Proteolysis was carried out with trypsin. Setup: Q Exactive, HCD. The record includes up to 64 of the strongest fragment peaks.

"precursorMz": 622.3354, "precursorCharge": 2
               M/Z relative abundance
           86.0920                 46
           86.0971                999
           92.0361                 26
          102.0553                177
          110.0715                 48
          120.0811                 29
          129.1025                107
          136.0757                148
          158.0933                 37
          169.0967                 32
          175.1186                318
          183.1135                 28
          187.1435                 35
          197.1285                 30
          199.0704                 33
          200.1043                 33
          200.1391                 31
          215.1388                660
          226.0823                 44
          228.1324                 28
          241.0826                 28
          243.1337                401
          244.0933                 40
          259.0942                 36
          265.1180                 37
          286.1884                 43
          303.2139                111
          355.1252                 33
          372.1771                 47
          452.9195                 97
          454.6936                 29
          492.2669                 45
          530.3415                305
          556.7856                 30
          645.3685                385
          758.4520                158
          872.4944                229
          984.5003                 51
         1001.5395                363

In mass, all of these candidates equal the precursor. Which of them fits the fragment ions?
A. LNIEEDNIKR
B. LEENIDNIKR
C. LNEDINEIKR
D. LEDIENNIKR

B. Per candidate, the matched b and y ions number 5 for A, 9 for B, 3 for C and 5 for D.

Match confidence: 0.99
Fragment matches: 86.0971 is immonium L/I | 102.0553 is immonium E | 158.0933 is y1-NH3 | 175.1186 is y1 | 200.1391 is int NI-CO | 215.1388 is a2 | 226.0823 is int EN-H2O | 228.1324 is int NI | 241.0826 is int EE-H2O | 243.1337 is b2 | 244.0933 is int EN | 259.0942 is int EE | 286.1884 is y2-NH3 | 303.2139 is y2 | 372.1771 is b3 | 492.2669 is y8-H2O++ | 530.3415 is y4 | 556.7856 is y9-H2O++ | 645.3685 is y5 | 758.4520 is y6 | 872.4944 is y7 | 1001.5395 is y8